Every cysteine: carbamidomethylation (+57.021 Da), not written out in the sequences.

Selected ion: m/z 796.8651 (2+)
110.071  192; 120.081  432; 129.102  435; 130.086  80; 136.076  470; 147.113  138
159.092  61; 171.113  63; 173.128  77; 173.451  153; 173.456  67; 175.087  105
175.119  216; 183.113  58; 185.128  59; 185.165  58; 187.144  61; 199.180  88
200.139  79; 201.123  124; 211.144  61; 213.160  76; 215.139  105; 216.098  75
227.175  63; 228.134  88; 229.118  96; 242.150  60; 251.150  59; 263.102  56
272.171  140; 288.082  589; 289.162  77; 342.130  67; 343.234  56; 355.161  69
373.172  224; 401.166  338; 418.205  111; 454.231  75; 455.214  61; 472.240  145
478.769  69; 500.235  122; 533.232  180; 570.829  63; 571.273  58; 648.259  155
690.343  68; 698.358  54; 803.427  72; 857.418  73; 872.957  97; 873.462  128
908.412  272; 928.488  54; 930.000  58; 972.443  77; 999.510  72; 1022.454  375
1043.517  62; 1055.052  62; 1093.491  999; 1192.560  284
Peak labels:
175.119 → y1
289.162 → y2
418.205 → y3
533.232 → y4
648.259 → y5
908.412 → y7
1022.454 → y8
1093.491 → y9
1192.560 → y10
288.082 → b3
401.166 → b4
500.235 → b5
571.273 → b6
373.172 → a4
472.240 → a5
171.113 → internal VA
185.165 → internal LV-CO
200.139 → internal NL-CO
201.123 → internal DL-CO
213.160 → internal LV
228.134 → internal NL
229.118 → internal DL
263.102 → internal FD
120.081 → imm(F)
Sequences that fit:
- N[Deamidated]GDLVANLFDDENR (prob. 0.98)
Modifications: deamidation on N1; Monoisotopic mass: 1591.7114 Da; Precursor error: +2.6 ppm; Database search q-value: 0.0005

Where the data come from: The study covers Sulfurospirillum multivorans and Sulfurospirillum cavolei NBRC 109482. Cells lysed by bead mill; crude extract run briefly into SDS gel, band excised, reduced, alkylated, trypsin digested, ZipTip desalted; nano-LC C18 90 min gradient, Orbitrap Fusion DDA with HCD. Sample details: material: cells; extract: crude extract, short SDS gel cleanup. Cleavage enzyme: trypsin. The spectra come from Orbitrap Fusion, and fragmentation was by HCD.